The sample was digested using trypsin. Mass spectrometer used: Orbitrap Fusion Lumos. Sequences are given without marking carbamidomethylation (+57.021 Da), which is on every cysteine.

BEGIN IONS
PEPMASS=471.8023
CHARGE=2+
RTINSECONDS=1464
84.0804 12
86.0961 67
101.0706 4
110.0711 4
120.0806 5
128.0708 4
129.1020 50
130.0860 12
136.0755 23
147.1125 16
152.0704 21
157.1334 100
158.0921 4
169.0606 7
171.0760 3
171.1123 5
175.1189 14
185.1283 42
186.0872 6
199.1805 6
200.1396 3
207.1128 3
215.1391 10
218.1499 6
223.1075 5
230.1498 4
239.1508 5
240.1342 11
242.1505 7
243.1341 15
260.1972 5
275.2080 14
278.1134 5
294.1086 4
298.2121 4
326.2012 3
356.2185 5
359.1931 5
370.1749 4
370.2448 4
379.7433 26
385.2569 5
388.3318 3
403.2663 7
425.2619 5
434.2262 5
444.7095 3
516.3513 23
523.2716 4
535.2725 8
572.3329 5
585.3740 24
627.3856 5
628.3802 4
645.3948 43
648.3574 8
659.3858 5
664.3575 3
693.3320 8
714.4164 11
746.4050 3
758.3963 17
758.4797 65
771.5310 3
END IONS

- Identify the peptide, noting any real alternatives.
    AIIEIQKK (confidence 99%)

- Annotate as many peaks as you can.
  84.0804 immonium K-NH3
86.0961 immonium L/I
101.0706 immonium Q
129.1020 y1-H2O
130.0860 y1-NH3
147.1125 y1
157.1334 a2
185.1283 b2
215.1391 internal IE-CO
242.1505 internal IQ
243.1341 internal IE
275.2080 y2
298.2121 b3
356.2185 internal IIE
370.2448 internal IQK
379.7433 y6++
385.2569 y3-H2O
403.2663 y3
516.3513 y4
627.3856 y5-H2O
645.3948 y5
758.4797 y6